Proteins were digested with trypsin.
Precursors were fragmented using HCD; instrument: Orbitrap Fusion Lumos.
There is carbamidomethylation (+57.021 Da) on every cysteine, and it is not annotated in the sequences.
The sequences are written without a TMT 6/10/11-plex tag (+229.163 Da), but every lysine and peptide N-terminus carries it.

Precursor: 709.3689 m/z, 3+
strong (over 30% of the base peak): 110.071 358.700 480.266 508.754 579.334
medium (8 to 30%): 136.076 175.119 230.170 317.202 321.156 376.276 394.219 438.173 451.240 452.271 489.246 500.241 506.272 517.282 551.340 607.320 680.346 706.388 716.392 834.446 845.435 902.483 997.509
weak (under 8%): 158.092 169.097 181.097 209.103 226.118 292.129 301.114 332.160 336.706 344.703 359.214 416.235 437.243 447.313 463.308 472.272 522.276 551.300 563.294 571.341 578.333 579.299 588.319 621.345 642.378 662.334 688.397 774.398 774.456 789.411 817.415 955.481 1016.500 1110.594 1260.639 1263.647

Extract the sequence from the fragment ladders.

The precursor, m/z 709.3689 with charge state 3+, has neutral mass 2125.085 Da.

Start at 19.018 (water plus a proton) and follow the y series from the C-terminus:
y1 175.119: +156.101 = R
y 506.272: +331.153 = a gap, not read here
y 607.320: +101.048 = T
y 706.388: +99.068 = V
y 834.446: +128.058 = Q
y 997.509: +163.063 = Y
y 1110.594: +113.085 = L/I
From the end of the y ladder to the whole peptide (MH+): 1015.50 = a gap, not read here

We read the b series from the N-terminus, starting from a proton (1.007):
b1 317.202: +316.195 = S with the terminal +229.16
b2 480.266: +163.064 = Y
b3 579.334: +99.068 = V
b4 716.392: +137.058 = H
b 1016.500: +300.108 = a gap that may be H + Y, or N + W (this step gives no order)

Combined: SYVH{300.108}LYQVT{331.153}R. These steps give only the mass of each gap. Mass does not tell L from I, so L stands for either.

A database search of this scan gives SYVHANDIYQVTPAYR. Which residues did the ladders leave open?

Gap 300.108 -> AND (300.107)
Gap 331.153 -> PAY (331.153)
The peptide's calculated mass is 2125.080 Da.

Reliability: 0.99
Peak identities:
175.12,y(1)
506.27,y(4)
607.32,y(5)
706.39,y(6)
834.45,y(7)
997.51,y(8)
1110.59,y(9)
317.20,b(1)
480.27,b(2)
579.33,b(3)
716.39,b(4)
358.70,b(4)^2
394.22,b(5)^2
451.24,b(6)^2
1016.50,b(7)
508.75,b(7)^2
158.09,y(1)-NH3
321.16,y(2)-NH3
489.25,y(4)-NH3
817.42,y(7)-NH3
500.24,b(7)-NH3^2
452.27,a(2)
551.34,a(3)
688.40,a(4)
169.10,int PA
209.10,int HA
292.13,int YQ
301.11,int AND
332.16,int PAY
438.17,int HAND
110.07,Imm-H
136.08,Imm-Y
230.17,tag ion